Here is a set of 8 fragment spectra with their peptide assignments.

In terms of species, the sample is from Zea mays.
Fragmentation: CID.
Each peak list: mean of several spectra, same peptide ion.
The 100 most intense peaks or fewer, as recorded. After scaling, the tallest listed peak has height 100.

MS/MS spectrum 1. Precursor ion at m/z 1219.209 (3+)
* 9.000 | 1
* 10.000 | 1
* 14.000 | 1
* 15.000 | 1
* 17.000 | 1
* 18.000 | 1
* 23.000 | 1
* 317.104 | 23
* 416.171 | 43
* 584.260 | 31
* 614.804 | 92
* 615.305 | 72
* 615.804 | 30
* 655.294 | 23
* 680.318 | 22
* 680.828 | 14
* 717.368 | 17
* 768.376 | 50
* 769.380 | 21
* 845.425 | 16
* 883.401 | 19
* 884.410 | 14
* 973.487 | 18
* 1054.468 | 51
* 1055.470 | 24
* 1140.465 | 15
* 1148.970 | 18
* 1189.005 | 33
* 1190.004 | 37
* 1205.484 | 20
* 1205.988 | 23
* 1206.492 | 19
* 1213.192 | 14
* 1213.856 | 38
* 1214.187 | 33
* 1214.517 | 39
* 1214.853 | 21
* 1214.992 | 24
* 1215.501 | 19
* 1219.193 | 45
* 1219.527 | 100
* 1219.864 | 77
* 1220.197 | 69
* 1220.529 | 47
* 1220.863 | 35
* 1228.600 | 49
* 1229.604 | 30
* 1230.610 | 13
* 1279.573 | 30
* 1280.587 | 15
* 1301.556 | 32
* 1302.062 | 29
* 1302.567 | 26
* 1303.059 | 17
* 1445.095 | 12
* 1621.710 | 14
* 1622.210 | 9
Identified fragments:
717.368	y6+
845.425	y7+
973.487	y8+
1228.600	y11+
614.804	y11++
680.318	y12++
1140.465	y20++
1189.005	y21++
1301.556	y23++
317.104	b3+
416.171	b4+
584.260	b6+
655.294	b7+
768.376	b8+
883.401	b9+
1054.468	b11+
1279.573	b13+
1213.192	precursor-H2O+++
1219.193	precursor+++
615.305	y11++ M+1
615.804	y11++ M+2
680.828	y12++ M+1
769.380	b8+ M+1
884.410	b9+ M+1
1055.470	b11+ M+1
1219.527	precursor+++ M+1
1219.864	precursor+++ M+2
1220.197	precursor+++ M+3
1229.604	y11+ M+1
1230.610	y11+ M+2
1280.587	b13+ M+1
1302.062	y23++ M+1
1302.567	y23++ M+2
1303.059	y23++ M+3
Shortlist:
1) DSNVPAALDGNPQPMDQTEDNSMPSAQQQEEAIK, 0.90
Bond coverage: 14 of 33

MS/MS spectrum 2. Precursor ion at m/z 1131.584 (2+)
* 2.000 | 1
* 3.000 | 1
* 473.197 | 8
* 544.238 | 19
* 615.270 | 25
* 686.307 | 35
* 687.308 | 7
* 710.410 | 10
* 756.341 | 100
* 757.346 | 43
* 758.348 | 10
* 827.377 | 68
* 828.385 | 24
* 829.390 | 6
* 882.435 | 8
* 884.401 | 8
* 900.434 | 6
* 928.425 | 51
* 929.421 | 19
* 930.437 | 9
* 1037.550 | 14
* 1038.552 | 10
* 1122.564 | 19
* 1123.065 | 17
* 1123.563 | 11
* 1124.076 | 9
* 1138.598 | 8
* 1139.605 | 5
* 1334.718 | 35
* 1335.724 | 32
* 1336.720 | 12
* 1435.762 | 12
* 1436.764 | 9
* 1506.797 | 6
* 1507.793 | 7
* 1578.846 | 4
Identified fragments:
710.410	y7+
1037.550	y10+
1138.598	y11+
1334.718	y13+
1435.762	y14+
1506.797	y15+
756.341	b9+
827.377	b10+
928.425	b11+
900.434	a11+
1122.564	precursor-H2O++
757.346	b9+ M+1
758.348	b9+ M+2
828.385	b10+ M+1
829.390	b10+ M+2
929.421	b11+ M+1
930.437	b11+ M+2
1038.552	y10+ M+1
1123.065	precursor-H2O++ M+1
1123.563	precursor-H2O++ M+2
1124.076	precursor-H2O++ M+3
1139.605	y11+ M+1
1335.724	y13+ M+1
1336.720	y13+ M+2
1436.764	y14+ M+1
1507.793	y15+ M+1
Shortlist:
1) [Acetyl]-AASEAAAAAATPVTPTEGTVIAIH, 0.90
Bond coverage: 6 of 23

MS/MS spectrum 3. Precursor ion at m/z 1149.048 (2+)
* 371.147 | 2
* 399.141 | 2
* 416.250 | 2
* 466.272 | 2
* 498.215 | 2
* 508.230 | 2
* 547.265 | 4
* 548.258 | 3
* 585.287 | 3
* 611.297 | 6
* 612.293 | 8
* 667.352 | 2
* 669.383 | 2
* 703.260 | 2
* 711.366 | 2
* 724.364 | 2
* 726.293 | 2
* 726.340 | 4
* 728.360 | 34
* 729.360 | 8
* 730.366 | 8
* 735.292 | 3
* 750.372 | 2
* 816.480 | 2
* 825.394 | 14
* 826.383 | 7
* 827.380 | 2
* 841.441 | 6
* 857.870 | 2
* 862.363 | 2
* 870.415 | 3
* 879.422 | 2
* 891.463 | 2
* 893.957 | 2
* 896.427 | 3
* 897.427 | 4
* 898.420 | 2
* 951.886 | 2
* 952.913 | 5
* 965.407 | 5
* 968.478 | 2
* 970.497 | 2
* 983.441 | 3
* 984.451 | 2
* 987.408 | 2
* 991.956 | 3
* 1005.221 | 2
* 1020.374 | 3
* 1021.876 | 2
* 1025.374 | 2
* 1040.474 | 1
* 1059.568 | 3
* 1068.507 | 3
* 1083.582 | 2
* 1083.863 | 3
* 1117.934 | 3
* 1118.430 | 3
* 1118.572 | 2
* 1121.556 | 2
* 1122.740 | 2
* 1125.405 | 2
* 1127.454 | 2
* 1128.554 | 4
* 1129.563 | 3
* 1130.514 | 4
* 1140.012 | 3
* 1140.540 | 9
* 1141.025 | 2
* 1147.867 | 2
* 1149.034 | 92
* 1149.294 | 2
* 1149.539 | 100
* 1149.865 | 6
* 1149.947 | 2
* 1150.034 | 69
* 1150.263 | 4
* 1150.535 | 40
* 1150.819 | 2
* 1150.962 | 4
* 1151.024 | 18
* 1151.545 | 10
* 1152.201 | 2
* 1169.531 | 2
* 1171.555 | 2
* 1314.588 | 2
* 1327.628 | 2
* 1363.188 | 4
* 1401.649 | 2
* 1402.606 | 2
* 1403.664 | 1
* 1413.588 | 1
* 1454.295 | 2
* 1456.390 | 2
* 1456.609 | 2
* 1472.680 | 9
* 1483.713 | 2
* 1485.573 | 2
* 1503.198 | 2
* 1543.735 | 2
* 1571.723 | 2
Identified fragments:
728.360	y8+
841.441	y9+
970.497	y10+
1128.554	y12+
1314.588	y14+
1401.649	y15+
1472.680	y16+
1571.723	y17+
399.141	b4+
498.215	b5+
611.297	b6+
726.340	b7+
825.394	b8+
896.427	b9+
983.441	b10+
1040.474	b11+
1169.531	b12+
1327.628	b14+
1456.609	b15+
371.147	a4+
1140.012	precursor-H2O++
1140.540	precursor-NH3++
1149.034	precursor++
729.360	y8+ M+1
984.451	b10+ M+1
1129.563	y12+ M+1
1141.025	precursor-NH3++ M+1
1149.539	precursor++ M+1
1150.034	precursor++ M+2
1150.535	precursor++ M+3
Shortlist:
1) DPGEVIDVASGEGTELPGGSTGPR, 0.98
Bond coverage: 12 of 23

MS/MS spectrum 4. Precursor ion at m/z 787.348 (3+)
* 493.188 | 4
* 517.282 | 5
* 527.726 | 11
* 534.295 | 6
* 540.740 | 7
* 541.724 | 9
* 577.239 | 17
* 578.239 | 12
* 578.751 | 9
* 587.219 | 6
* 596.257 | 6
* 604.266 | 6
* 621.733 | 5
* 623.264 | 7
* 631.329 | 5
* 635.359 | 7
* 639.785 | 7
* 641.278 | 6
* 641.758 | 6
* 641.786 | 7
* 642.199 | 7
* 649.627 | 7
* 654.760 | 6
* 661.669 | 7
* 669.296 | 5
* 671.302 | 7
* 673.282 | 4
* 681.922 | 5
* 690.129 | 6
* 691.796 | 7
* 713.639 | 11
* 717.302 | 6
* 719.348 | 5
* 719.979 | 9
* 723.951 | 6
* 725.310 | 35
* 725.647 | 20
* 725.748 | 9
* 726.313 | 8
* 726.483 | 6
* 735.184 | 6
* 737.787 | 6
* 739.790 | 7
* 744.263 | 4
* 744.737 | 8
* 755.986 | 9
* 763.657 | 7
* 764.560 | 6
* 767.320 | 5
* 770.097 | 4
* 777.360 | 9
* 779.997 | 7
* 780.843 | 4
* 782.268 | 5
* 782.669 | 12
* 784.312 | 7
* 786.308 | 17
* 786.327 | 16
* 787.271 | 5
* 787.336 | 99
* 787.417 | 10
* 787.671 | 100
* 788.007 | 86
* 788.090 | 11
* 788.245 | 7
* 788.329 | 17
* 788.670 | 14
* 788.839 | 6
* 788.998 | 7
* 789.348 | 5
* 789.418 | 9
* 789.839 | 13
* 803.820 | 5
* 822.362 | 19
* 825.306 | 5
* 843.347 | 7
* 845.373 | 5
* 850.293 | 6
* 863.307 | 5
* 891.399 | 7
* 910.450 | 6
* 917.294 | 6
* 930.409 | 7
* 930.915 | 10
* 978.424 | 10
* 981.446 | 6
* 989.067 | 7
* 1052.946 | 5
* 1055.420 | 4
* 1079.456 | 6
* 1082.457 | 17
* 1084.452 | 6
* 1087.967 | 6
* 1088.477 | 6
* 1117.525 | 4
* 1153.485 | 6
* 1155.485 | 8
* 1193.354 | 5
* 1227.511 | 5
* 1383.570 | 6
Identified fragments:
719.348	y6+
891.399	y8+
978.424	y9+
1079.456	y10+
604.266	y11++
639.785	y12++
725.310	y20+++
763.657	y21+++
1082.457	b10+
541.724	b10++
1153.485	b11+
577.239	b11++
641.278	b12++
691.796	b13++
784.312	b15-NH3++
787.336	precursor+++
641.786	b12++ M+1
725.647	y20+++ M+1
787.671	precursor+++ M+1
788.007	precursor+++ M+2
788.329	precursor+++ M+3
Shortlist:
1) ADPMSHETNVAQTSDGADEEKK, 0.90
Bond coverage: 8 of 21

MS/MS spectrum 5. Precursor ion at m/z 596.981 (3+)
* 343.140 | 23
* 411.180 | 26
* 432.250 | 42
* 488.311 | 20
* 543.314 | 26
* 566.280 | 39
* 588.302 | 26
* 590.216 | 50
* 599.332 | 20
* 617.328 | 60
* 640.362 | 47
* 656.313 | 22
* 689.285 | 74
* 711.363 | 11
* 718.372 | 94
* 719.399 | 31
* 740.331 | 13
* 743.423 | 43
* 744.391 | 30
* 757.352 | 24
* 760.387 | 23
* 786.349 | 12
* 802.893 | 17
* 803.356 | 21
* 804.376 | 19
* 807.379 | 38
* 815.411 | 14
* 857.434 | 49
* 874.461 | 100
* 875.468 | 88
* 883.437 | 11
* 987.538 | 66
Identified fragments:
432.250	y4+
617.328	y6+
718.372	y7+
874.461	y9+
987.538	y10+
590.216	b5+
689.285	b6+
857.434	y9-NH3+
343.140	b3-H2O+
875.468	y9+ M+1
Shortlist:
1) C[Carbamidomethyl]TVNDVLIGVTNAGLSR, 0.90
Bond coverage: 7 of 16

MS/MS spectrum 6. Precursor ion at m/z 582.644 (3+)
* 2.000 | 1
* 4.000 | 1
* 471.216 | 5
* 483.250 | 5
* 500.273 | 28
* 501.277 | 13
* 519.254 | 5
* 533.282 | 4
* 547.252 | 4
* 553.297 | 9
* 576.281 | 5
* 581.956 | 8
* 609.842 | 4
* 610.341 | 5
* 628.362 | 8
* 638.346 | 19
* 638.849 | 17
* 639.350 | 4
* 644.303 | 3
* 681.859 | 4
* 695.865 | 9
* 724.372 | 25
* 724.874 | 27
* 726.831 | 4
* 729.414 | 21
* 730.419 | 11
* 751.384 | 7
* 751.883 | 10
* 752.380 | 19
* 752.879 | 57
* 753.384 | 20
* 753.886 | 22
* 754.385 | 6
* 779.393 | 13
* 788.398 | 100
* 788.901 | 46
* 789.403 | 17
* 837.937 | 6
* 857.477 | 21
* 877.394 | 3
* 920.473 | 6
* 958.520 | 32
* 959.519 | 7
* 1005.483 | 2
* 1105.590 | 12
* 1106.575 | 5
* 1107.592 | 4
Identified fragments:
500.273	y4+
628.362	y5+
729.414	y6+
857.477	y7+
958.520	y8+
1105.590	y9+
553.297	y9++
609.842	y10++
638.346	y11++
695.865	y12++
724.372	y13++
752.879	y14++
837.937	y16++
471.216	b6+
788.398	b9+
483.250	y4-NH3+
779.393	y15-H2O++
501.277	y4+ M+1
610.341	y10++ M+1
638.849	y11++ M+1
639.350	y11++ M+2
724.874	y13++ M+1
730.419	y6+ M+1
753.384	y14++ M+1
753.886	y14++ M+2
754.385	y14++ M+3
789.403	b9+ M+1
959.519	y8+ M+1
1106.575	y9+ M+1
1107.592	y9+ M+2
Shortlist:
1) AVAGGN[Deamidated]GLFTQTKPEVR, 0.99
Bond coverage: 12 of 16

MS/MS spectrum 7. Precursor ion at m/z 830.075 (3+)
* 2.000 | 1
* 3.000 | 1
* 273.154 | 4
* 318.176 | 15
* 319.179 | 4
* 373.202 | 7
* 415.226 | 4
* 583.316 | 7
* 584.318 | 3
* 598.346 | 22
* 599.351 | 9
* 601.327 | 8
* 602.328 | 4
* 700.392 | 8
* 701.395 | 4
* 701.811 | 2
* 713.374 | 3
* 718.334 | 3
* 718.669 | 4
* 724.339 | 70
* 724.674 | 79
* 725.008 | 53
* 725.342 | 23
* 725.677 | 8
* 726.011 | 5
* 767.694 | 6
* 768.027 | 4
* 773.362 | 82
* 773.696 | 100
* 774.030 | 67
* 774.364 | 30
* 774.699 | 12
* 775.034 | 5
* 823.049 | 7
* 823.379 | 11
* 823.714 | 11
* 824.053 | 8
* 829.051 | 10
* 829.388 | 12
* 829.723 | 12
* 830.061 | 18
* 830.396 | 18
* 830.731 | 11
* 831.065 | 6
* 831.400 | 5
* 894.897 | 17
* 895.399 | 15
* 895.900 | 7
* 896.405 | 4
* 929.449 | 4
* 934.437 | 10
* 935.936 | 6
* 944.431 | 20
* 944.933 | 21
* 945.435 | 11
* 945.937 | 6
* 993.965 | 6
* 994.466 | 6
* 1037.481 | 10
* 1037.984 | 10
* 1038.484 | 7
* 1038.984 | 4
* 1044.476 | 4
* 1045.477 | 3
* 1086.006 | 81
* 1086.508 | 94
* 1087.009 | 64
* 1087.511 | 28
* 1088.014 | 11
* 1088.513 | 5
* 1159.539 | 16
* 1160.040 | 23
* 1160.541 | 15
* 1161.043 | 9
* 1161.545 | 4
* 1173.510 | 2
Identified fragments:
373.202	y3+
598.346	y5+
713.374	y6+
929.449	y8+
1044.476	y9+
1173.510	y10+
701.811	y12++
894.897	y16++
944.431	y17++
993.965	y18++
1037.481	y19++
1086.006	y20++
724.339	y20+++
1159.539	y21++
773.362	y21+++
318.176	b3+
415.226	b4+
601.327	b6+
700.392	b7+
583.316	b6-H2O+
830.061	precursor+++
319.179	b3+ M+1
584.318	b6-H2O+ M+1
599.351	y5+ M+1
602.328	b6+ M+1
701.395	b7+ M+1
724.674	y20+++ M+1
725.008	y20+++ M+2
725.342	y20+++ M+3
773.696	y21+++ M+1
774.030	y21+++ M+2
774.364	y21+++ M+3
830.396	precursor+++ M+1
830.731	precursor+++ M+2
831.065	precursor+++ M+3
895.399	y16++ M+1
895.900	y16++ M+2
896.405	y16++ M+3
944.933	y17++ M+1
945.435	y17++ M+2
945.937	y17++ M+3
994.466	y18++ M+1
1037.984	y19++ M+1
1038.484	y19++ M+2
1038.984	y19++ M+3
1045.477	y9+ M+1
1086.508	y20++ M+1
1087.009	y20++ M+2
1087.511	y20++ M+3
1160.040	y21++ M+1
1160.541	y21++ M+2
1161.043	y21++ M+3
Shortlist:
1) AVFPSVVGSIEQTEDTDDPKPEK, 0.99
Bond coverage: 13 of 22

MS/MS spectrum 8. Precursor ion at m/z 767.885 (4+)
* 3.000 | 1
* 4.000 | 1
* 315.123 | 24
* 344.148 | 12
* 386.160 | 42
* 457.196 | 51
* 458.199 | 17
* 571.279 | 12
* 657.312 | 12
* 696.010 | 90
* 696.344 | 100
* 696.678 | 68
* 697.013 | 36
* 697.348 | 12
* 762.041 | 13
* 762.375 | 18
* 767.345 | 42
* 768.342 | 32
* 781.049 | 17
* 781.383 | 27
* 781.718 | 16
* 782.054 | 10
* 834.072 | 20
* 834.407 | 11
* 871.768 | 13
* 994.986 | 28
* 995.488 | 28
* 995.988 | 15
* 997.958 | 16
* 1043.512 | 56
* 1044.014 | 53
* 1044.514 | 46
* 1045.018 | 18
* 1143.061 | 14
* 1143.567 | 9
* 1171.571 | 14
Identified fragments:
781.383	y13++
994.986	y18++
1043.512	y19++
696.010	y19+++
762.041	y21+++
781.049	y22+++
315.123	b4+
386.160	b5+
457.196	b6+
657.312	b8+
458.199	b6+ M+1
696.344	y19+++ M+1
696.678	y19+++ M+2
697.013	y19+++ M+3
762.375	y21+++ M+1
995.488	y18++ M+1
995.988	y18++ M+2
1044.014	y19++ M+1
1044.514	y19++ M+2
1045.018	y19++ M+3
Shortlist:
1) [Acetyl]-ASGGAAISAGPTPPSATASSVEWHQRPPNPK, 0.90
Bond coverage: 9 of 30